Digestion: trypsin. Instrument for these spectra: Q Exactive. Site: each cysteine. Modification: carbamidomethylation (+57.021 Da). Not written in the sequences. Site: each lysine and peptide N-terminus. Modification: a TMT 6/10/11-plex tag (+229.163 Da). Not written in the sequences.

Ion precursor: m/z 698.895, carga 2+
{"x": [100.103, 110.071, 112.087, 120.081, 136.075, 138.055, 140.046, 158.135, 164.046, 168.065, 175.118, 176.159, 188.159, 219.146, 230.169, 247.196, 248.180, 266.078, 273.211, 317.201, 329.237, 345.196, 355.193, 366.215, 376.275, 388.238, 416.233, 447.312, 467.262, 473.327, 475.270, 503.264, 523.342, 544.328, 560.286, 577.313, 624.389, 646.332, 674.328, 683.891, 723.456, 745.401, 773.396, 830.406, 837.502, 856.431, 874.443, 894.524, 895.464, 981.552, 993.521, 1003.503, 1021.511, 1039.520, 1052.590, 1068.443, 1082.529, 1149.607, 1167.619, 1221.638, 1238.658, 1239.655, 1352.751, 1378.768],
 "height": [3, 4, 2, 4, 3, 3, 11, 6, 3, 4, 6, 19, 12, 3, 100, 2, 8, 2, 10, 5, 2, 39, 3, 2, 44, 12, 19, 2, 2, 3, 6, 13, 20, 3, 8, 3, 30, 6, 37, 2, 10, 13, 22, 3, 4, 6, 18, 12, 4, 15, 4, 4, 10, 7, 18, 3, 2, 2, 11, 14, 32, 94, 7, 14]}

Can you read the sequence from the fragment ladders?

A neutral mass of 1395.775 Da follows from the precursor at m/z 698.895 with charge 2+.

We read the y series from the C-terminus, starting from water plus a proton (19.018):
y1 376.275: +357.257 = K(+229.16)
y2 523.342: +147.067 = F
y3 624.389: +101.047 = T
y4 723.456: +99.067 = V
y5 837.502: +114.046 = N
y6 894.524: +57.022 = G
y7 981.552: +87.028 = S
y8 1052.590: +71.038 = A
Delta mass, final y ion to intact peptide (MH+): 344.19 = D with the terminal +229.16

For the b series, read from the N-terminus and start from a proton (1.007):
b1 345.196: +344.189 = D with the terminal +229.16
b2 416.233: +71.037 = A
b3 503.264: +87.031 = S
b4 560.286: +57.022 = G
b5 674.328: +114.042 = N
b6 773.396: +99.068 = V
b7 874.443: +101.047 = T
b8 1021.511: +147.068 = F
Gap between the last b ion and the whole peptide (MH+, less water): 357.26 = K(+229.16)

Peptide match DASGNVTFK; calc. mass 1395.776 Da.

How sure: 99%
Peak labels: 230.17 (whole tag) | 376.28 (y1) | 345.20 (b1) | 674.33 (b5) | 624.39 (y3) | 773.40 (b6) | 523.34 (y2) | 416.23 (b2) | 1052.59 (y8) | 874.44 (b7) | 981.55 (y7) | 745.40 (a6) | 503.26 (b3) | 388.24 (a2) | 894.52 (y6) | 1021.51 (b8) | 723.46 (y4) | 560.29 (b4) | 856.43 (b7-H2O) | 646.33 (a5) | 475.27 (a3) | 317.20 (a1) | 1003.50 (b8-H2O) | 993.52 (a8) | 120.08 (immonium F) | 837.50 (y5)